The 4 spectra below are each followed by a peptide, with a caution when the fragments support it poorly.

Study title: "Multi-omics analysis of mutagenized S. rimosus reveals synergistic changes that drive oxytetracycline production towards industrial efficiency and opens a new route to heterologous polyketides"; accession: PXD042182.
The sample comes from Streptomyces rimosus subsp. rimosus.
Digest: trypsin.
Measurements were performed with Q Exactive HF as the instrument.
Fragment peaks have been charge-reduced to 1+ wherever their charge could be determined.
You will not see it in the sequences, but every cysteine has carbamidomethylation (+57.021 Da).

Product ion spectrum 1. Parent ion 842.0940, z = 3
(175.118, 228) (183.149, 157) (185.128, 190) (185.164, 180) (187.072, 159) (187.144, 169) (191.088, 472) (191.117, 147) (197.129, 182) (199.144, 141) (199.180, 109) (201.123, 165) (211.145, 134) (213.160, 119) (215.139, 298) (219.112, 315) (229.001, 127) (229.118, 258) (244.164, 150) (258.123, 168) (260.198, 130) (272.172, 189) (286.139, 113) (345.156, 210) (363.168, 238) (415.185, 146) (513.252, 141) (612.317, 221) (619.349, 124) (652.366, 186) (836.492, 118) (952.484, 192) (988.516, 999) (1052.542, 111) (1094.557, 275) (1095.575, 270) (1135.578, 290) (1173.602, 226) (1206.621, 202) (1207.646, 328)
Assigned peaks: no assignments
Proposed peptide: unidentified
Neutral mass: 2523.260 Da

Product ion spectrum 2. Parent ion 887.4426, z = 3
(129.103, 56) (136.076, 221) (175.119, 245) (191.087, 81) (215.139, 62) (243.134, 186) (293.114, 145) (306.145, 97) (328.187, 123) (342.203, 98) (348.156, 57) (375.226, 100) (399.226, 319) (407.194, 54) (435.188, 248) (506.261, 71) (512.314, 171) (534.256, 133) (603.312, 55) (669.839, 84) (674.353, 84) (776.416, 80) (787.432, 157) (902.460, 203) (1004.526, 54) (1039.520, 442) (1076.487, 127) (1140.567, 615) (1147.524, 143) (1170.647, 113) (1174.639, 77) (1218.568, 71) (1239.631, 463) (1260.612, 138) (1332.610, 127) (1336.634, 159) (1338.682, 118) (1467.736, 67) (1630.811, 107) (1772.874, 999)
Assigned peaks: no assignments
Proposed peptide: none found
Neutral mass: 2659.306 Da

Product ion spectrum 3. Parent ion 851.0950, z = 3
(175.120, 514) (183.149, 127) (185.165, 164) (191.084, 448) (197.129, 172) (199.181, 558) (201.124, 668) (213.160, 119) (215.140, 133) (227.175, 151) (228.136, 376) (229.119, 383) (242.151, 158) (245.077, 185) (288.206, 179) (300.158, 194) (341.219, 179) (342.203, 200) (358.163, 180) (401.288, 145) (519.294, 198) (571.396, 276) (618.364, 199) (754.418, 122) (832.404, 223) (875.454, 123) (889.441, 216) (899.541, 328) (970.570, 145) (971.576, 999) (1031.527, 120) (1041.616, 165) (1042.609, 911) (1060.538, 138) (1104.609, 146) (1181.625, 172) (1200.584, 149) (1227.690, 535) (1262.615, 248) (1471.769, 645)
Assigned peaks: no assignments
Proposed peptide: none found
Neutral mass: 2550.263 Da

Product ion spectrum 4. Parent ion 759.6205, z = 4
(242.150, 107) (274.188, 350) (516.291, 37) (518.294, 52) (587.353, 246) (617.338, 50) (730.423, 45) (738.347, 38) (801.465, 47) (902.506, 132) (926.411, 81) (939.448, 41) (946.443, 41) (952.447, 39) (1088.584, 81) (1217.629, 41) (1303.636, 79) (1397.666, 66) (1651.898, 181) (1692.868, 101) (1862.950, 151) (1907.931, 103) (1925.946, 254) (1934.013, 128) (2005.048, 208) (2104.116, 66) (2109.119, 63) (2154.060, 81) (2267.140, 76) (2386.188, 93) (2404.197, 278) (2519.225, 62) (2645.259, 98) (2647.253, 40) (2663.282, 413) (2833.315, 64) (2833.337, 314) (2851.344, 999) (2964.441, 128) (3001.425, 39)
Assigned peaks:
- y4, 518.294
- y10, 1303.636
- y12^2, 738.347
- y16, 1925.946
- y18, 2154.060
- y19, 2267.140
- y20, 2404.197
- y21, 2519.225
- y23, 2663.282
- y24^2, 1397.666
- y25, 2851.344
- y26, 2964.441
- b3, 242.150
- y16-18, 1907.931
- y20-18, 2386.188
- y23-18, 2645.259
- y25-18, 2833.337
Proposed peptide: AIGMGSDHLLDHLLSGDRDRDQDETIR (0.99)
Matched intensity: 59%
Organism: Streptomyces rimosus
Neutral mass: 3034.453 Da